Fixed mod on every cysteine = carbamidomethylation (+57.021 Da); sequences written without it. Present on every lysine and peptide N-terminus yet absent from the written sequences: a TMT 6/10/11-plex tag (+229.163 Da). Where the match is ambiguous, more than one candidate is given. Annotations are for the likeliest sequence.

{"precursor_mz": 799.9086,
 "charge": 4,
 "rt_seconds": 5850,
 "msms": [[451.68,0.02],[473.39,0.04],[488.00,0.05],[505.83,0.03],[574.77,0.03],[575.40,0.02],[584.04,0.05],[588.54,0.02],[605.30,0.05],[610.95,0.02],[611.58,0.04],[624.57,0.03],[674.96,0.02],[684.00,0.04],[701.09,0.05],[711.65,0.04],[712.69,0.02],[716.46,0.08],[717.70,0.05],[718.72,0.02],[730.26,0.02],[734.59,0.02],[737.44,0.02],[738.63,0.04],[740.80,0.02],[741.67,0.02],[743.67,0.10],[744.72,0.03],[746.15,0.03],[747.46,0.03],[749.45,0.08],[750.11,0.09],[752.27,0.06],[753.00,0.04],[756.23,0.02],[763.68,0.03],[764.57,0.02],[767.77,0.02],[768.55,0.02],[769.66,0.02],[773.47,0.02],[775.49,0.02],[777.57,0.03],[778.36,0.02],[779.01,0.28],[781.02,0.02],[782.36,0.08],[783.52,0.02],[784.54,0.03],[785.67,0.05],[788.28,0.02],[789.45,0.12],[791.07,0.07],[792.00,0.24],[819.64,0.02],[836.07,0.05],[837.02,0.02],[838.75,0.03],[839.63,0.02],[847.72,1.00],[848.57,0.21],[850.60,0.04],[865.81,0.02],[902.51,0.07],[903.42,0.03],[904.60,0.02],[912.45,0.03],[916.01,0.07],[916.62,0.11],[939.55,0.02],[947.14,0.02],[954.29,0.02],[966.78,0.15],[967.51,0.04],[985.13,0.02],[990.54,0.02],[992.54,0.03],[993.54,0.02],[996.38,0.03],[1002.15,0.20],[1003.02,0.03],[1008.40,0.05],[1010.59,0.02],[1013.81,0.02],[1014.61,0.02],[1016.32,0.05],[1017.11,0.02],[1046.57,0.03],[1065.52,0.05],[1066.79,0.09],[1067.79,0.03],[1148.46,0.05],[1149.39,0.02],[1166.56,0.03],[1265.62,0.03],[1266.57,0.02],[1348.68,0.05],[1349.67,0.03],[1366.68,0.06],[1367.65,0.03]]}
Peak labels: 716.46 [b4], 749.45 [y14(2+)], 792.00 [b11-H2O(2+)], 847.72 [y16(2+)], 902.51 [b5], 903.42 [b5 iso1], 916.01 [y17(2+)], 966.78 [y18(2+)], 1046.57 [y10], 1065.52 [b6], 1066.79 [y20(2+)], 1166.56 [b7], 1265.62 [b8], 1266.57 [b8 iso1], 1366.68 [b9], 1367.65 [b9 iso1]
Suggested sequence: ETQQWYTVTHPVPTPRPGACITNSAR (0.99)
Mods: only the fixed ones; Molecular formula: C137[13C]4H219N40[15N]O42S; Monoisotopic mass: 3195.6087 Da; Error: -1.1 ppm; Explained intensity: 38%; Bonds covered: 9 of 25; Taxon: Homo sapiens; Stretches of unproven order: E1-Q4, P11-V12, P13-R16, P17-R26

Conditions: The origin of the sample is Homo sapiens. Proteolysis: trypsin. Which instrument and fragmentation? Orbitrap Fusion Lumos and CID. Fragment m/z values are accurate only to about 0.5.